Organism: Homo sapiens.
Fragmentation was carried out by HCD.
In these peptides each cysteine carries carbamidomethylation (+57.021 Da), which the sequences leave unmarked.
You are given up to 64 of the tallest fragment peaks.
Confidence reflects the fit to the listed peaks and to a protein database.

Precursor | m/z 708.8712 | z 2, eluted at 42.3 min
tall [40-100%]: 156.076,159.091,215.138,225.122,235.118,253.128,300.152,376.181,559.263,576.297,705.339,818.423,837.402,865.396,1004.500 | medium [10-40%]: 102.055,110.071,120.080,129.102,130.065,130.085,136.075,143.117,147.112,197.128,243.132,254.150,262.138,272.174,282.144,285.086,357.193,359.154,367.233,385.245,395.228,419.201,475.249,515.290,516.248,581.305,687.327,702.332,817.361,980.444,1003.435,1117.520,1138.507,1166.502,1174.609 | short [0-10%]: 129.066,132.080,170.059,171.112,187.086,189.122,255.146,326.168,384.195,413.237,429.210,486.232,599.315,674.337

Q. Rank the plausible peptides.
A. {"ELGLWLETVNDK": "almost certain"}

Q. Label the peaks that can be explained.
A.
102.055	a1
129.102	y1-18
130.085	y1-17
143.117	internal-LG-28
147.112	y1
159.091	imm(W)
171.112	internal-LG
215.138	a2
225.122	b2-18
243.132	b2
262.138	y2
282.144	b3-18
300.152	b3
357.193	internal-GLW
359.154	y3-17
376.181	y3
385.245	a4
395.228	b4-18
413.237	b4
429.210	internal-WLE
475.249	y4
576.297	y5
581.305	b5-18
599.315	b5
687.327	y6-18
705.339	y6
818.423	y7
1004.500	y8
1174.609	y10

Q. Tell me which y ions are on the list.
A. y1, y2, y3, y4, y5, y6, y7, y8 and y10.

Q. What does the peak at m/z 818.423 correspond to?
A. The annotation at m/z 818.423 is y7, which stands for the last 7 residues (LETVNDK), charge 1+.